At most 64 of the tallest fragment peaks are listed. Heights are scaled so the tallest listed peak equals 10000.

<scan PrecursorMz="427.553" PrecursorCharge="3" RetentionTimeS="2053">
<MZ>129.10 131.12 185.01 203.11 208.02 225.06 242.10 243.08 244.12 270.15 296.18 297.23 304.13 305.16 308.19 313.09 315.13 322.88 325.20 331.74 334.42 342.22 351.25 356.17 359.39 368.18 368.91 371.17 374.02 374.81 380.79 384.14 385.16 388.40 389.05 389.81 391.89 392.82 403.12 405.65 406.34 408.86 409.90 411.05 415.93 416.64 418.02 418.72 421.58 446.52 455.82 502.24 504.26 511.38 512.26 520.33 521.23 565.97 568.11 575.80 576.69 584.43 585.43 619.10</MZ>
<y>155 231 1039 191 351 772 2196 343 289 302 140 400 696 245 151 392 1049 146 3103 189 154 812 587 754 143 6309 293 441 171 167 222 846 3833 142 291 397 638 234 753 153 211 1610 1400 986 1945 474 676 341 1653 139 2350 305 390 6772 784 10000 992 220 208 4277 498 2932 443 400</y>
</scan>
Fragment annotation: 304.13 y2; 403.12 y3; 504.26 y4; 455.82 y7(2+); 520.33 y8(2+); 584.43 y9(2+); 242.10 b2; 371.17 b3; 511.38 y8-18(2+); 421.58 p-18(3+)
Top candidate: LQEYKDTVER
Reliability: 0.99
Elemental formula: C55H89N15O20; Monoisotopic mass: 1279.6408 Da; Explained intensity: 40%; Cleavages seen: 6 of 9; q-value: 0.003; From protein: Receptor expression-enhancing protein (PMACD_LOCUS1754, A0A821MNF4); Position in protein: 5-14; Order not shown by the fragments: Y4-D6, E9-R10

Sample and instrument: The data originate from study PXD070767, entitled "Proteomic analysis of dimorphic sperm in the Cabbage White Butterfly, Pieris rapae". Organism(s): Pieris rapae rapae. Experimental condition: health: wild-caught adult male. Digest: trypsin. Recorded with CID fragmentation (instrument: Orbitrap Fusion Lumos). Low-resolution MS/MS; allow 0.5 m/z on fragment masses.